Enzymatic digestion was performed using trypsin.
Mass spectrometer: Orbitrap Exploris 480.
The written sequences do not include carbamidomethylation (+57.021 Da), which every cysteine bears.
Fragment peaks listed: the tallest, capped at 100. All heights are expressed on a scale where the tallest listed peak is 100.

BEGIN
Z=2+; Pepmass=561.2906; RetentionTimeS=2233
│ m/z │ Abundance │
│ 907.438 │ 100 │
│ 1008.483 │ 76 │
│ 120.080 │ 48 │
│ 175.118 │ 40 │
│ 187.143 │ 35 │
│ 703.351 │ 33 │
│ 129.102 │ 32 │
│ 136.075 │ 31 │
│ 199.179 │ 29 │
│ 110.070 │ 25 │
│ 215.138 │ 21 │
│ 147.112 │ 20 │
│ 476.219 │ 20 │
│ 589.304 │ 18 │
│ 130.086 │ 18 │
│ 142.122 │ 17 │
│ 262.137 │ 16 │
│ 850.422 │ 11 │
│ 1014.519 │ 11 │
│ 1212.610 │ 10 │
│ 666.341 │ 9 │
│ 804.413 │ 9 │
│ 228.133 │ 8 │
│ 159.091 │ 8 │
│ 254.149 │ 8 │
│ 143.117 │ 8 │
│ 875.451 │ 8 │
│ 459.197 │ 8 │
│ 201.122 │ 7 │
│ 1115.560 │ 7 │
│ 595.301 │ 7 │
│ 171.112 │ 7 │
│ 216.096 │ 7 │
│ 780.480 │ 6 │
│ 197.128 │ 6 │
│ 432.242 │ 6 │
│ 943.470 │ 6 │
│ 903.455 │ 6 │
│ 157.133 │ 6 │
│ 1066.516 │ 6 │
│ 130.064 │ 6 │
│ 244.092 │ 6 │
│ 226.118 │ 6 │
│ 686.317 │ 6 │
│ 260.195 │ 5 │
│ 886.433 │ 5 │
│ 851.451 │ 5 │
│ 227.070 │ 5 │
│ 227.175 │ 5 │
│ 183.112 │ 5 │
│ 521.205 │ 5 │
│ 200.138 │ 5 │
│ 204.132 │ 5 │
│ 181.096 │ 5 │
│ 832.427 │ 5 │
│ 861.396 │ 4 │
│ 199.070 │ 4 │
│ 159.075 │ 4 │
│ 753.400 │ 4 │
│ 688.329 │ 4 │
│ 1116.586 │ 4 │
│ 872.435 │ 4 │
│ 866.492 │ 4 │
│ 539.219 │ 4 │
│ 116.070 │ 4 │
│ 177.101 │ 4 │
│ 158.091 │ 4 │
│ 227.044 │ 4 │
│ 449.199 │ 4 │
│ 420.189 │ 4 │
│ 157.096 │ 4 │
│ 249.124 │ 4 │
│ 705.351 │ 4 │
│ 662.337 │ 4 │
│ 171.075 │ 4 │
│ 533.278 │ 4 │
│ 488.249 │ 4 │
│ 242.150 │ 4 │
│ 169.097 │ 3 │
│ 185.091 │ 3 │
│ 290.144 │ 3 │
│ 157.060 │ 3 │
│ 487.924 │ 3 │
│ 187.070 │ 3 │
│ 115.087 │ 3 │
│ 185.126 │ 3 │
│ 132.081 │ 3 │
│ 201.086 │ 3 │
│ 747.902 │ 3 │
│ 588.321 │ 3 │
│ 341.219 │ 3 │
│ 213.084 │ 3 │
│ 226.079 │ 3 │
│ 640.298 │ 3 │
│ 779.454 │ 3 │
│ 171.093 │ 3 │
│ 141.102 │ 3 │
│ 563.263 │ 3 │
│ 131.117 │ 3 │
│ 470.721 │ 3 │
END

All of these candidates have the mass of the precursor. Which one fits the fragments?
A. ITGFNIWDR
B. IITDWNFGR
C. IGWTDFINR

ITGFNIWDR, choice A.

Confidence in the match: 0.99
Marked peaks:
y7	907.438
y8	1008.483
immonium F	120.080
y1	175.118
a2	187.143
y5	703.351
b2	215.138
y3	476.219
y4	589.304
y6	850.422
internal-NI	228.133
immonium W	159.091
b3-18	254.149
y3-17	459.197
b2-18	197.128
y5-17	686.317
internal-NI-28	200.138
b7	832.427
internal-TG	159.075
y1-17	158.091
b5	533.278
y2	290.144